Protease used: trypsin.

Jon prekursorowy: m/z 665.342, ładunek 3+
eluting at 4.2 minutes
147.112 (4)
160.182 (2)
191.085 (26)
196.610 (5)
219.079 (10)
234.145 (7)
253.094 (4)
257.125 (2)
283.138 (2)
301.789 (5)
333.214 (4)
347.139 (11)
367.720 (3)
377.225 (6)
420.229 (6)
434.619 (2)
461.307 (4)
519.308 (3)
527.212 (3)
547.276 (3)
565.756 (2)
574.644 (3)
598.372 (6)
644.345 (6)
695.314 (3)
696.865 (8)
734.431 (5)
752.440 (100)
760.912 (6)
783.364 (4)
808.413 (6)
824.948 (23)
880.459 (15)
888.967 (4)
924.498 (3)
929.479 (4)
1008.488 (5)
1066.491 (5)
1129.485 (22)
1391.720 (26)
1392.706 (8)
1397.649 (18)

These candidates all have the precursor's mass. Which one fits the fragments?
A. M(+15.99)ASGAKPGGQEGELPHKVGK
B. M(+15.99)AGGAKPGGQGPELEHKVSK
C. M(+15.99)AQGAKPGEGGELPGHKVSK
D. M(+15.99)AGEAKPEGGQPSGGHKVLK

C

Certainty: 0.99
Peak assignments: 147.11 = y(1), 234.15 = y(2), 333.21 = y(3), 461.31 = y(4), 598.37 = y(5), 752.44 = y(7), 1391.72 = y(14), 219.08 = b(2), 347.14 = b(3), 1129.49 = b(12), 734.43 = y(7)-18, 367.72 = y(7)-18^2+, 283.14 = b(3)-64, 191.09 = a(2), 257.13 = internal-AQG, 527.21 = internal-PGEGGE